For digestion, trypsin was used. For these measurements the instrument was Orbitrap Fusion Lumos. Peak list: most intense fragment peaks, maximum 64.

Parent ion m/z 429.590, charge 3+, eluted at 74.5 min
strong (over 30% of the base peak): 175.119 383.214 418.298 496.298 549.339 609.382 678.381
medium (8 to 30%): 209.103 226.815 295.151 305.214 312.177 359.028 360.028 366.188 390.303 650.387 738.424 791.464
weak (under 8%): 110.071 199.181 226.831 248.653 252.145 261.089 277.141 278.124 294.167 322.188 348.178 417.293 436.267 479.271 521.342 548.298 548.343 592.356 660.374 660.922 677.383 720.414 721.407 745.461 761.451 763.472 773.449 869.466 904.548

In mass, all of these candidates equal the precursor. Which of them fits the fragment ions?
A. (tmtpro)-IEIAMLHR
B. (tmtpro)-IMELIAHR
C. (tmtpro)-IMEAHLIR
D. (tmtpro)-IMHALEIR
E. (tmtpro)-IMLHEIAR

Answer: B
Series b and y, matched ions: 4 for A, 13 for B, 7 for C, 5 for D and 5 for E.

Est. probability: 99%
Peak assignments: 110.071 [H immonium] | 175.119 [y1] | 209.103 [internal AH] | 248.653 [y4²⁺] | 261.089 [internal ME] | 294.167 [y2-H2O] | 295.151 [y2-NH3] | 305.214 [cleaved tag] | 312.177 [y2] | 322.188 [internal IAH] | 366.188 [y3-NH3] | 383.214 [y3] | 390.303 [a1] | 418.298 [b1] | 479.271 [y4-NH3] | 496.298 [y4] | 521.342 [a2] | 549.339 [b2] | 592.356 [y5-NH3] | 609.382 [y5] | 650.387 [a3] | 660.374 [b3-H2O] | 678.381 [b3] | 720.414 [y6-H2O] | 738.424 [y6] | 763.472 [a4] | 773.449 [b4-H2O] | 791.464 [b4] | 869.466 [y7] | 904.548 [b5]